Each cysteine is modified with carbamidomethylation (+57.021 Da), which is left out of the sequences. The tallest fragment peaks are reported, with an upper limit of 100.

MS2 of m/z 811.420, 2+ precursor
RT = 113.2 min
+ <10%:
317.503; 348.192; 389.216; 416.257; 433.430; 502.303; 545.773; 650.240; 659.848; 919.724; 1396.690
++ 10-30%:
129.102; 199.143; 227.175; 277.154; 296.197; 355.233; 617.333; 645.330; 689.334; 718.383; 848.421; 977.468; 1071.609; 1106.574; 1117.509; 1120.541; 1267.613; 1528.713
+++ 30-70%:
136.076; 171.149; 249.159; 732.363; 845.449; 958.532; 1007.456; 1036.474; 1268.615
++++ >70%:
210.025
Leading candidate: ILQFLCETNSLQR
P(correct): 0.99
Not ruled out: none found
Elemental formula: C70H116N20O22S
Theoretical neutral mass: 1620.8294 Da
Matched intensity: 30%
Bonds covered: 7 of 12
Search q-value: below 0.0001
Source protein: Sensory neuron membrane protein 2 (scav-3, Q9XTT3)
Protein's organism: Caenorhabditis elegans
Measured neutral mass: 1620.825 Da
Order not shown by the fragments: C6-E7, N9-S10, L11-R13
Fragment matches:
mz,ion
1007.456,y8+
1268.615,y10+ 13C
1120.541,y9+
689.334,y11-H2O++
1267.613,y10+
355.233,b3+
718.383,y6+
227.175,b2+
617.333,y5+
502.303,b4+
389.216,int. LQF
416.257,y3+

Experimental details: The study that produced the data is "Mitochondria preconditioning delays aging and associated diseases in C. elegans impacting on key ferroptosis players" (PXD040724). The sample was sourced from Caenorhabditis elegans. Recorded for this sample: material: whole worms; extract: tryptic digest of worm lysate. The peptides come from proteins digested with trypsin. Mass spectrometer: Q Exactive.